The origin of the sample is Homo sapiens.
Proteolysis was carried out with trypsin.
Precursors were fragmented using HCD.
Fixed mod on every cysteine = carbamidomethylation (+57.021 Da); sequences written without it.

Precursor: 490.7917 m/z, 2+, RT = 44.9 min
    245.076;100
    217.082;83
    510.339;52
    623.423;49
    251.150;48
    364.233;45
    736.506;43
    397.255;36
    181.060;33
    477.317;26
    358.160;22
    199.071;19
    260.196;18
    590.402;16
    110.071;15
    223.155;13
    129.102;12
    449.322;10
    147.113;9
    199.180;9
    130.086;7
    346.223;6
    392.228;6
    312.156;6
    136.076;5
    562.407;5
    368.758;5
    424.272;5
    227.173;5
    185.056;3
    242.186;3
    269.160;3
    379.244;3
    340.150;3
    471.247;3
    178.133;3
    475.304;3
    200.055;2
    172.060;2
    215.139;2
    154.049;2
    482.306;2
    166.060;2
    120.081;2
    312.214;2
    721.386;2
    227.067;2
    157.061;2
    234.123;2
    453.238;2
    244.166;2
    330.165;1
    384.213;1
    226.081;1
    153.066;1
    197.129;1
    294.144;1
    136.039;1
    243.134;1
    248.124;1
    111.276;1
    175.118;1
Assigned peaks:
110.071 imm H
129.102 y1-H2O
130.086 y1-NH3
147.113 y1
199.180 internal-LL-CO
215.139 internal-EL-CO
217.082 a2
223.155 internal-LH-CO
227.067 b2-H2O
227.173 internal-LL
242.186 y2-H2O
243.134 internal-EL
245.076 b2
251.150 internal-LH
260.196 y2
312.214 y5^2
330.165 a3
340.150 b3-H2O
358.160 b3
364.233 internal-LLH
368.758 y6^2
379.244 y3-H2O
397.255 y3
424.272 y7-H2O^2
453.238 b4-H2O
471.247 b4
477.317 internal-LLLH
510.339 y4
623.423 y5
721.386 b6
736.506 y6
Top hit: N[Deamidated]ELLLHLK
How sure: secure, 99%
Other candidates: -
PTMs: deamidation on N1; Monoisotopic mass: 979.5702 Da; Precursor mass error: -1.4 ppm; Matched intensity: 81%; Backbone bonds with an ion: 6 of 7; Protein's organism: Homo sapiens; Stretches of unproven order: N1-E2